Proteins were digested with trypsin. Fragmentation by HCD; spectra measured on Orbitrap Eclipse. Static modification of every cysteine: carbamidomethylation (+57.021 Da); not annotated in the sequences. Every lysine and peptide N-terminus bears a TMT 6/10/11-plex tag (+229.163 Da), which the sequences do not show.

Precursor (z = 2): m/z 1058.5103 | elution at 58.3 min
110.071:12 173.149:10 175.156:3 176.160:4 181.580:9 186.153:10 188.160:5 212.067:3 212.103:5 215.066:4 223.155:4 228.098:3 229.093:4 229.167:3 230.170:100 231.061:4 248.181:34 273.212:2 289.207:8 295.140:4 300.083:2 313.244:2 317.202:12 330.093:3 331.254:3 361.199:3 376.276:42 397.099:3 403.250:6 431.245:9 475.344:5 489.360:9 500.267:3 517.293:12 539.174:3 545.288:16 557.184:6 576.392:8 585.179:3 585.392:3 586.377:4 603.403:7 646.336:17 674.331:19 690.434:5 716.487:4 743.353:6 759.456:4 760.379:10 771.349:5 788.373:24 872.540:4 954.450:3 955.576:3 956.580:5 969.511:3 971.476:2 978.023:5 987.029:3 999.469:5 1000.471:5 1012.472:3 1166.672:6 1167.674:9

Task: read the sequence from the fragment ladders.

Precursor m/z = 1058.5103, charge = 2+, neutral mass = 2115.006 Da.

Start at 19.018 (water plus a proton) and follow the y series from the C-terminus:
y1 376.276: +357.258 = K(+229.16)
y2 489.360: +113.084 = L/I
y3 576.392: +87.032 = S
y4 690.434: +114.042 = N
Gap from the last y ion to MH+: 1425.58 = a gap of unknown composition

b ions: N-terminus first, starting mass one proton (1.007):
b1 317.202: +316.195 = S with the terminal +229.16
b2 431.245: +114.043 = N
b3 545.288: +114.043 = N
b4 674.331: +129.043 = E
b5 788.373: +114.042 = N
b7 999.469: +211.096 = a gap that may be N + P (this step gives no order)

Joining the ladders at b 999.469 and y 690.434: 427.12 = a gap of unknown composition

These singly charged ions give only part of the sequence: SNNEN[gap 211.096][gap 427.12]NSLK. Leu and Ile weigh the same, so both are written L.

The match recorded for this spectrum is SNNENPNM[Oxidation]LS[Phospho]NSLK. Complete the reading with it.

The gap of 211.096 is PN, calculated 211.096.
The gap of 427.12 is M[Oxidation]LS[Phospho], calculated 427.118.
Total: 2115.007 Da calculated, 2115.006 Da from the precursor.

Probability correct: 99%
Fragment ions:
- 376.28: y1 +K
- 489.36: y2 +L
- 576.39: y3 +S
- 690.43: y4 +N
- 317.20: b1 +S
- 431.25: b2 +N
- 545.29: b3 +N
- 674.33: b4 +E
- 788.37: b5 +N
- 999.47: b7 +PN
- 759.46: y5-H3PO4
- 872.54: y6-H3PO4
- 771.35: b5-NH3
- 289.21: a1
- 403.25: a2
- 517.29: a3
- 646.34: a4
- 760.38: a5
- 971.48: a7
- 230.17: tag ion
- 1000.47: b7 iso1